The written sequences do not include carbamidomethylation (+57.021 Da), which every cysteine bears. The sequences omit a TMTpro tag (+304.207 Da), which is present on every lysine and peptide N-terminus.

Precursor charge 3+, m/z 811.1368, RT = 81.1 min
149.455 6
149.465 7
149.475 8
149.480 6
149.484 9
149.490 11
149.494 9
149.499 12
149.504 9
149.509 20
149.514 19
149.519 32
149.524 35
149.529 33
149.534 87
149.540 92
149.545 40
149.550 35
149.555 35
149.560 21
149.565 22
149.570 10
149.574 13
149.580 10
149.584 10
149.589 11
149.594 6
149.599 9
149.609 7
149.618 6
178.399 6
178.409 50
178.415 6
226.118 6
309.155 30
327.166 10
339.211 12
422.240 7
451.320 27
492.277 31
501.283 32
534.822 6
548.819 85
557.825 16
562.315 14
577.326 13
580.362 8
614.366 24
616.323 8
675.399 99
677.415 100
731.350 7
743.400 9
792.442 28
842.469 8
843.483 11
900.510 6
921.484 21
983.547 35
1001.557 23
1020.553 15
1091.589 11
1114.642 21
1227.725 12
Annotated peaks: 451.320 = y1, 580.362 = y2, 677.415 = y3, 339.211 = y3^2, 792.442 = y4, 921.484 = y5, 1020.553 = y6, 1091.589 = y7, 562.315 = b2, 675.399 = b3, 843.483 = b5, 900.510 = b6, 1001.557 = b7, 1114.642 = b8, 1227.725 = b9, 983.547 = b7-H2O, 226.118 = int. PAG, 327.166 = int. PAGT
Interpretation: EQIPAGTLLLAVEDPEK
Probability correct: 99%
Elemental formula: C97[13C]14H185N21[15N]4O34
Theoretical neutral mass: 2430.3867 Da
Share of listed intensity explained: 32%
Protein match: L-fucose kinase (FCSK, Q8N0W3)
Protein's organism: Homo sapiens
Order not shown by the fragments: E1-Q2, P4-A5

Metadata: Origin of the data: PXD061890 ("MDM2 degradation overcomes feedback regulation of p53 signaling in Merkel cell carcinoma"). Organism(s): Homo sapiens. The proteins had been digested by trypsin. The measurements used Orbitrap Fusion Lumos as the mass spectrometer and HCD for fragmentation.